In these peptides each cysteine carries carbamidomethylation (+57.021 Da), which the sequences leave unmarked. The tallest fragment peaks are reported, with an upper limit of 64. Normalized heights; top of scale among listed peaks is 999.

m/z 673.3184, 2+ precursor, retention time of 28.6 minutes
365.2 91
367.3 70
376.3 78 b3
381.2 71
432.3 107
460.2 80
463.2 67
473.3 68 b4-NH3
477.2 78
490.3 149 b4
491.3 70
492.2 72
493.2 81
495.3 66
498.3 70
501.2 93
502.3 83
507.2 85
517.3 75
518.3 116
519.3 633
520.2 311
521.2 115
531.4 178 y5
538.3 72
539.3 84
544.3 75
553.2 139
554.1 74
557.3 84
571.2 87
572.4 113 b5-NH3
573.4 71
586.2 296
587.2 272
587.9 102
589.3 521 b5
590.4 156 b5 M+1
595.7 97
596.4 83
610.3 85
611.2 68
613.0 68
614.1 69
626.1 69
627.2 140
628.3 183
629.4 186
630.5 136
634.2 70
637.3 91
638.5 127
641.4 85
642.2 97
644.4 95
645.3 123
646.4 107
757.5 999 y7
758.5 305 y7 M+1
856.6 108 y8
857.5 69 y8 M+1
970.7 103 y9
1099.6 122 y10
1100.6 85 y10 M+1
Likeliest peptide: M[+15.9949]VENVPEPTADK
Conf.: 0.90
Elemental formula: C56H92N14O22S
Error: -0.7 ppm
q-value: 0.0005
Source protein: Heat shock protein (TCDM_01572, V5DQB4)
Protein positions: 740-751
Organism: Trypanosoma cruzi
Observed mass: 1344.622 Da

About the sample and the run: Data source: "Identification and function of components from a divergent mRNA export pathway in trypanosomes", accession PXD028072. This sample is of Trypanosoma cruzi Dm28c origin. Affinity-purified proteins were run into 4–12% NuPAGE gel, silver-stained, excised and digested in-gel with trypsin; peptides were analysed by nano LC-MS/MS on C18 with an Orbitrap (data-dependent CID). The digestion used trypsin. Source instrument: LTQ Orbitrap XL ETD. Low-resolution MS/MS; allow 0.5 m/z on fragment masses.